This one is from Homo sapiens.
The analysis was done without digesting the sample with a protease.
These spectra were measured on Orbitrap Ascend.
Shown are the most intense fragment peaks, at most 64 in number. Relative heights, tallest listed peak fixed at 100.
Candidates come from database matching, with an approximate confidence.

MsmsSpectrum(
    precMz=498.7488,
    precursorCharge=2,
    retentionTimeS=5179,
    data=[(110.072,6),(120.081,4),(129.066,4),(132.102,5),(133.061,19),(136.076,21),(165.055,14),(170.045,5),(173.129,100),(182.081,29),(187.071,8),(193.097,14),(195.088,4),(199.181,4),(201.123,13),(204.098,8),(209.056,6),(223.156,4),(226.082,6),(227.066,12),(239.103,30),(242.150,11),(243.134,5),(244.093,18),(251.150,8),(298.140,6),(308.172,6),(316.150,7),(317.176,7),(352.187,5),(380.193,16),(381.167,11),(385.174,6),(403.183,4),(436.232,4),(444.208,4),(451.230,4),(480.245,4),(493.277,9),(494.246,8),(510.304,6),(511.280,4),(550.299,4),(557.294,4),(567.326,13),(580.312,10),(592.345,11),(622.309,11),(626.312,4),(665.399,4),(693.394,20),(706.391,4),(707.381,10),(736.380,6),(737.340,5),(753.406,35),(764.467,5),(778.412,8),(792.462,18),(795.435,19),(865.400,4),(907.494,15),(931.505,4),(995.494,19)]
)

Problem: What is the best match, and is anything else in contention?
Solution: DQWGHLQL (confidence 0.99)

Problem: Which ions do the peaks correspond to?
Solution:
mz,ion
110.072,imm(H)
132.102,y1
226.082,b2-18
227.066,b2-17
242.150,y2-18
243.134,y2-17
244.093,b2
493.277,y4-17
510.304,y4
550.299,y5-17
567.326,y5
736.380,y6-17
737.340,b6
753.406,y6
865.400,b7
Probably mixed in: SIDSLQLGY (2+, m/z 498.26): y1 182.081, b2 201.123, y2 239.103, b3 316.150, y3 352.187, b4 403.183, y4 480.245